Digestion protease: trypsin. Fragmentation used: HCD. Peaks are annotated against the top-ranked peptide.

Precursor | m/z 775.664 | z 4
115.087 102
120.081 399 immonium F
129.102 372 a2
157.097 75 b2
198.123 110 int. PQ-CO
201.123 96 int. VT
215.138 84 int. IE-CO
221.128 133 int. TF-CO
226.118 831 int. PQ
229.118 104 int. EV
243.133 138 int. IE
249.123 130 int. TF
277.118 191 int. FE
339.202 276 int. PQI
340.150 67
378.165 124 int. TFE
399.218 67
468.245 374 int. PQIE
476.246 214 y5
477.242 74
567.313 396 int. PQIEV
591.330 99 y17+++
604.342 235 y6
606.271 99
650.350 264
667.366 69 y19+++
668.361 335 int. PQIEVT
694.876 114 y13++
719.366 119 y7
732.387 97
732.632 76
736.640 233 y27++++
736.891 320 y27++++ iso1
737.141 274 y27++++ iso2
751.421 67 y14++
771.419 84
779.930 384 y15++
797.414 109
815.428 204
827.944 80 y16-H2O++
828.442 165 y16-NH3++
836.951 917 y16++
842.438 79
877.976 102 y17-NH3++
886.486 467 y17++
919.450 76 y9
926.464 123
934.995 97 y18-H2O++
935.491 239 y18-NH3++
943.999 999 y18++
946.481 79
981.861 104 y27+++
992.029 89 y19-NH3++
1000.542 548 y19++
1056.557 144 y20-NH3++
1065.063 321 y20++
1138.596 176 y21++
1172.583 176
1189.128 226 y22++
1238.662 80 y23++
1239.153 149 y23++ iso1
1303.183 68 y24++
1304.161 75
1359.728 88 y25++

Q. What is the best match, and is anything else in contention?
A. GVPQIEVTFEIDVNGILRVTAEDKGTGNK
Estimated confidence: 99%